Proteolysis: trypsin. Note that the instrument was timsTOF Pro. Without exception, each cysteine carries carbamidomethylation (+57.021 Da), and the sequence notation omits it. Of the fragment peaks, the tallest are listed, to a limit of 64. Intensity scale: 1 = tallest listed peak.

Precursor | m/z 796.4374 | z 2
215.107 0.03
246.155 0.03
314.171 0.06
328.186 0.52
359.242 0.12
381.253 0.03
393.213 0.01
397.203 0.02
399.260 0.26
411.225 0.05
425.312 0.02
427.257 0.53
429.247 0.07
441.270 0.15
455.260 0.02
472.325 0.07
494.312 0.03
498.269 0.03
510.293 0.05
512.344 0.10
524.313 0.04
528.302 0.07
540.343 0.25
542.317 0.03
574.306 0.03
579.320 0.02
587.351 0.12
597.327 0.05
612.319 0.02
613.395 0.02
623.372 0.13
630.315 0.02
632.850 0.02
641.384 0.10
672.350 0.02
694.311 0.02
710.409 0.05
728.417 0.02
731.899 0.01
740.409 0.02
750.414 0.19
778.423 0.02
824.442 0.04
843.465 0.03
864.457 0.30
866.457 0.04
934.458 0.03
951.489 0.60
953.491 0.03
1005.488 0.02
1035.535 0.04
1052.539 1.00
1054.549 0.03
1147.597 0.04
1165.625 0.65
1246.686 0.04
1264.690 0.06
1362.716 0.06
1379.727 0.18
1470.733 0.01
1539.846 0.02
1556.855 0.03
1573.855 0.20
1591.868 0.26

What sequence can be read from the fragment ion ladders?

The precursor at m/z 796.4374, charge 2+, has a neutral mass of 1590.860 Da.

y series, reading in from the C-terminus, initial value water plus a proton (19.018):
y2 246.155: +227.137 = a gap that fits A + R, or L/I + N, or Q + V (order open)
y3 359.242: +113.087 = L/I
y4 472.325: +113.083 = L/I
y5 587.351: +115.026 = D
y6 750.414: +163.063 = Y
y7 864.457: +114.043 = N
y8 951.489: +87.032 = S
y9 1052.539: +101.050 = T
y10 1165.625: +113.086 = L/I
y11 1264.690: +99.065 = V
y12 1379.727: +115.037 = D
Last y ion to MH+: 212.14 = a gap that fits L/I + V (order open)

Reading the b ions from the N-terminus, with a proton (1.007) as the start:
b? 328.186: +327.179 = residues left unassigned
b? 427.257: +99.071 = V
b? 540.343: +113.086 = L/I
b? 641.384: +101.041 = T
b? 728.417: +87.033 = S

Result: [212.14]DVLTSNYDLL[227.137], incomplete where a mass is shown. I and L are not distinguished.

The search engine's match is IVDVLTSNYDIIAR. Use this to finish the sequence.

212.14: IV, 212.152 by calculation
227.137: AR, 227.138 by calculation
Peptide mass: 1590.862 Da (calculated).

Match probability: 99%
Annotated peaks:
246.155,y2
314.171,int VDV
328.186,b3
359.242,y3
399.260,a4
427.257,b4
472.325,y4
512.344,a5
540.343,b5
574.306,y10-H2O++
587.351,y5
613.395,a6
623.372,b6-H2O
632.850,y11++
641.384,b6
710.409,b7-H2O
728.417,b7
750.414,y6
824.442,b8-H2O
864.457,y7
934.458,y8-NH3
951.489,y8
1052.539,y9
1147.597,y10-H2O
1165.625,y10
1246.686,y11-H2O
1264.690,y11
1379.727,y12
1591.868,parent